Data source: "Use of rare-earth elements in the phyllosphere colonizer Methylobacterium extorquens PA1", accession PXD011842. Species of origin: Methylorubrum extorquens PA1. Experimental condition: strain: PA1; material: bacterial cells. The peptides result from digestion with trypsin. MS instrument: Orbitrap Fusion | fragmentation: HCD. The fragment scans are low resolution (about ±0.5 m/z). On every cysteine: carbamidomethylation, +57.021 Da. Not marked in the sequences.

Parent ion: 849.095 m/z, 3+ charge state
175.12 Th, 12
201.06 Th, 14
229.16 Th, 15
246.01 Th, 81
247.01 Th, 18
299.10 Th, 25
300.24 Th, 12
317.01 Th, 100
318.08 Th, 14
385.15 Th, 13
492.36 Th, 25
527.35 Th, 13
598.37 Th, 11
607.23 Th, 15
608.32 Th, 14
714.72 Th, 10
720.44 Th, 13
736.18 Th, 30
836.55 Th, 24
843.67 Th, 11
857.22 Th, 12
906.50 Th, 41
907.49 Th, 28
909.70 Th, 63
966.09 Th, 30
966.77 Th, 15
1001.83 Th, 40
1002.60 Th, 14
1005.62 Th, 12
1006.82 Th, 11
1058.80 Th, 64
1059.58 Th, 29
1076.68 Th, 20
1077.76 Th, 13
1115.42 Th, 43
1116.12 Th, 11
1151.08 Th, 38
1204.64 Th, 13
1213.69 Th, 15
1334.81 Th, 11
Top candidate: MNALNALFAEHEQAVWLDFVAR - 0.98
Intensity explained: 70%
Cleavages seen: 14 of 21
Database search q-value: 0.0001
Protein: Transaldolase (tal, A0AAX3WE21)
Taxon: Methylorubrum extorquens
Precursor neutral mass: 2544.263 Da
Residues whose order the peaks leave open: M1-A3, F8-E10, H11-E12, F19-A21
Identified fragments:
* 175.12 = y1
* 492.36 = y4
* 607.23 = y5
* 720.44 = y6
* 906.50 = y7
* 1005.62 = y8
* 1076.68 = y9
* 1204.64 = y10
* 736.18 = y12++
* 909.70 = y15++
* 966.09 = y16++
* 1001.83 = y17++
* 1058.80 = y18++
* 1115.42 = y19++
* 317.01 = b3
* 299.10 = b3-H2O
* 857.22 = b8-H2O
* 229.16 = y2-NH3 or b2-NH3
* 246.01 = y2 or b2
* 907.49 = y7 13C
* 1077.76 = y9 13C